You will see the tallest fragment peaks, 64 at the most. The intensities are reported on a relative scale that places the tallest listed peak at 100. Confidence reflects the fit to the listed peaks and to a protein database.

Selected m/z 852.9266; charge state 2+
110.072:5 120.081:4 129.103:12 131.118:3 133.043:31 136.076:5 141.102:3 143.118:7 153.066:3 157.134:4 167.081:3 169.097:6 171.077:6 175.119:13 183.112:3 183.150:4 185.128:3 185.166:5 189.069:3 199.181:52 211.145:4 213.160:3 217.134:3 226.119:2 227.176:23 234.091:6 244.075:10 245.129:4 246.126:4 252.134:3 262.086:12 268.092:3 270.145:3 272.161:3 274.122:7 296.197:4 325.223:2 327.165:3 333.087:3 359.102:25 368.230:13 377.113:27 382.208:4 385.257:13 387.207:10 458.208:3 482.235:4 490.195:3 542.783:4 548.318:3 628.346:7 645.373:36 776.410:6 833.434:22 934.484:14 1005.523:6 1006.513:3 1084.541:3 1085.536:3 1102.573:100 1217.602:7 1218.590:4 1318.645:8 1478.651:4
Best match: IIC[+57.0215]TDPATGMPYPLR
Match confidence: high, 99%
Elemental formula: C75H121N19O22S2
Backbone bonds with an ion: 12 of 14
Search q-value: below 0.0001
Protein match: Acetyl-CoA carboxylase (NCU08535, Q7SBL5)
Position in protein: 1445-1459
Observed mass: 1703.839 Da
Order taken from the database: P13-L14
Matched peaks: y1 = 175.119, y3 = 385.257, y4 = 548.318, y5 = 645.373, y6 = 776.410, y7 = 833.434, y8 = 934.484, y9 = 1005.523, y10 = 1102.573, y11 = 1217.602, y12 = 1318.645, b2 = 227.176, b3 = 387.207, y3-NH3 = 368.230, y5-NH3 = 628.346, y10-NH3 = 1085.536, y10-H2O++ = 542.783, a2 = 199.181, internal PA-CO = 141.102, internal PA = 169.097, internal PL-CO = 183.150, internal GM = 189.069, internal PL = 211.145, internal C[+57.0215]T-CO = 234.091, internal C[+57.0215]T-H2O = 244.075, internal IC[+57.0215]-CO = 246.126, internal PAT-H2O = 252.134, internal C[+57.0215]T = 262.086, internal PAT = 270.145, internal IC[+57.0215] = 274.122, internal PATG = 327.165, internal C[+57.0215]TD-H2O = 359.102, internal C[+57.0215]TD = 377.113, internal PATGM = 458.208, internal IC[+57.0215]TD = 490.195, imm C(cam) = 133.043, imm Y = 136.076

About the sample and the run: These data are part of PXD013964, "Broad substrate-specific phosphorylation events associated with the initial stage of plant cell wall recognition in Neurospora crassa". The sample derives from Neurospora crassa. Proteolysis was carried out with trypsin. The instrument used was Q Exactive.